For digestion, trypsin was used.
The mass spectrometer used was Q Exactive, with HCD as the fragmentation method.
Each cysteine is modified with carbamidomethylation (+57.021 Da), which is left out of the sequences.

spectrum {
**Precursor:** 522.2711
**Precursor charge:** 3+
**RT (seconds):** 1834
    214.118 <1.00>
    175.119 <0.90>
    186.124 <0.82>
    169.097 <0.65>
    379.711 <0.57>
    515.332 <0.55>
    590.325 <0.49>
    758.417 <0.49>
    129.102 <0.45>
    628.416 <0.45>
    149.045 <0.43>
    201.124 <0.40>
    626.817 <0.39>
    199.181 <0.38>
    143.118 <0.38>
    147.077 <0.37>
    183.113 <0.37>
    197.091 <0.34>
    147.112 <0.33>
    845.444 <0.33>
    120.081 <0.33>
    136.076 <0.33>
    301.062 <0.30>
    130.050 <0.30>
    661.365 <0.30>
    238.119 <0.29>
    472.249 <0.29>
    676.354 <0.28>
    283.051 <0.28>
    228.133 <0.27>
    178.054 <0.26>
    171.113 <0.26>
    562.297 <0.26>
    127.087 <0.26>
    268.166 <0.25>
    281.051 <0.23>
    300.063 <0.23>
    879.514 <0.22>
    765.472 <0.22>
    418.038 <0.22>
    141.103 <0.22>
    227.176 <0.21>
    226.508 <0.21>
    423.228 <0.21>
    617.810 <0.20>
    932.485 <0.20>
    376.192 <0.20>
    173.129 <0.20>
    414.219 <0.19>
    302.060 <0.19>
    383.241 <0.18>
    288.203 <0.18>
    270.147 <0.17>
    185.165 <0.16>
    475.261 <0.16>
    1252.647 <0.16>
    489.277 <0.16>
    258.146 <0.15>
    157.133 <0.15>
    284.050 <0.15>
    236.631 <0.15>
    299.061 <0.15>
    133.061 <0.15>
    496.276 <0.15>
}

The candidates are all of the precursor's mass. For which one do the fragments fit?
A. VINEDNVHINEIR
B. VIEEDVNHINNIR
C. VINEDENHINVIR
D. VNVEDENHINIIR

Answer: D (VNVEDENHINIIR). The b and y ions that match come to 2 for A, 2 for B, 2 for C and 12 for D.

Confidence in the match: 99%
Ions assigned: 175.119 [y1+] | 288.203 [y2+] | 515.332 [y4+] | 628.416 [y5+] | 765.472 [y6+] | 383.241 [y6++] | 879.514 [y7+] | 562.297 [y9++] | 1252.647 [y10+] | 626.817 [y10++] | 676.354 [y11++] | 214.118 [b2+] | 496.276 [y8-NH3++] | 617.810 [y10-H2O++] | 197.091 [b2-NH3+] | 186.124 [a2+]